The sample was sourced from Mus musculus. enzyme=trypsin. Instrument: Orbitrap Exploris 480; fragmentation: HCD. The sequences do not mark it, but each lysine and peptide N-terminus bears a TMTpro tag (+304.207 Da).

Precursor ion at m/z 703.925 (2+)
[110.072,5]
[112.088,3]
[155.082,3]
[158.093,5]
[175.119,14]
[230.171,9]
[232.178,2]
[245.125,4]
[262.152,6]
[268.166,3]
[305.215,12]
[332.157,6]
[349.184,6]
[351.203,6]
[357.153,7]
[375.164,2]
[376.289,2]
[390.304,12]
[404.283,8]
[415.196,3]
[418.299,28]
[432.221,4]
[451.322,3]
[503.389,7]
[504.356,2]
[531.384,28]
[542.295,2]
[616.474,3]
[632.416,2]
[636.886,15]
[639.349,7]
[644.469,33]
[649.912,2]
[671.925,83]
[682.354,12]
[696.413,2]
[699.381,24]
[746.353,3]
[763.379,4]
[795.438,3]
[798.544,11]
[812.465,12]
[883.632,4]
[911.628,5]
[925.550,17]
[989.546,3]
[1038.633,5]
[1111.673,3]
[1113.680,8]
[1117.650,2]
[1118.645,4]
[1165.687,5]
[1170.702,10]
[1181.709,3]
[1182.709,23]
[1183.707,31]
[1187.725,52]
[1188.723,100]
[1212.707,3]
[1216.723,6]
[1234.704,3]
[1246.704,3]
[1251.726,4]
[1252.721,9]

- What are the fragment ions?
  immonium R-17	112.088
y1-17	158.093
y1	175.119
y2-17	245.125
y2	262.152
int. LPG	268.166
cleaved tag	305.215
y3-17	332.157
y3	349.184
a1	390.304
b1	418.299
y4-64	432.221
a2	503.389
b2	531.384
a3	616.474
b3	644.469
p-64^2	671.925
y7-64	699.381
y7-17	746.353
y7	763.379
b5	798.544
y8-64	812.465
a6	883.632
b6	911.628
y9-64	925.550
y9	989.546

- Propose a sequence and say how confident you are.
  LILPGLM[Oxidation]SSR
Estimated confidence: 99%

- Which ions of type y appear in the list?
  y1, y2, y3, y7 and y9.

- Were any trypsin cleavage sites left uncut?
  No missed cleavages.

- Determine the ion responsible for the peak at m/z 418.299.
  mz=418.299; ion=b1; description=the first residue (L), charge 1+